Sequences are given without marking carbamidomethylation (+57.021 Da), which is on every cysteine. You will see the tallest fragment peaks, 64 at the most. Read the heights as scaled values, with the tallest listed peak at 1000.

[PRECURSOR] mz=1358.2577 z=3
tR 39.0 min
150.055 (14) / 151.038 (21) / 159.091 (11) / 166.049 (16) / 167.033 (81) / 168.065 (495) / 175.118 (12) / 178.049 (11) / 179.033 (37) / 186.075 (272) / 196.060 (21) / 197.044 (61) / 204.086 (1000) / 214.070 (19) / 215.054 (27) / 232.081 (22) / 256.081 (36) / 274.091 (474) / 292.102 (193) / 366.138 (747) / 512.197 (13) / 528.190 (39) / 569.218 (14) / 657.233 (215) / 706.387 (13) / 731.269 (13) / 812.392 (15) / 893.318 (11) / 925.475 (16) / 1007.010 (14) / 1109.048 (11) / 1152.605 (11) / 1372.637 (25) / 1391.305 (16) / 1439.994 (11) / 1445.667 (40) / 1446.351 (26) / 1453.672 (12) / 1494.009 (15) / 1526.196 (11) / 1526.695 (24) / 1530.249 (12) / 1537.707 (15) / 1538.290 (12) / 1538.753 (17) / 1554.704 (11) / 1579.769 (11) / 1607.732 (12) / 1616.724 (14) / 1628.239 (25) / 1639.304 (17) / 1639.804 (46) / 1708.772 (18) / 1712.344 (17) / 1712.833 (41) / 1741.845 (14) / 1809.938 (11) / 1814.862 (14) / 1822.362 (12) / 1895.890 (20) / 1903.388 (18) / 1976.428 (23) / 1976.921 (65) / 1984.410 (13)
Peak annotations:
812.392 y6+
925.475 y7+ +L
1152.605 y9+ +QV
168.065 HexNAc-2H2O
186.075 HexNAc-H2O
204.086 HexNAc
274.091 NeuAc-H2O
292.102 NeuAc
366.138 HexHexNAc
512.197 HexHexNAcFuc
528.190 Hex2HexNAc
657.233 HexHexNAcNeuAc
1007.010 Y1++
1809.938 Y0+
159.091 immonium W
Likeliest peptide: LN(+2262.81)DTTLQVLNTWYTK
How sure: 90%
Modified residues: an N-glycan of composition HexNAc5Hex5Fuc1NeuAc1 on N2
Error: +1.5 ppm
Precursor neutral mass: 4071.751 Da

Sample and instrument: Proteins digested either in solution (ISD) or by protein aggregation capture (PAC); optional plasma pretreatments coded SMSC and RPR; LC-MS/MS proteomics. Proteins were cut into peptides with trypsin. Fragmented by HCD.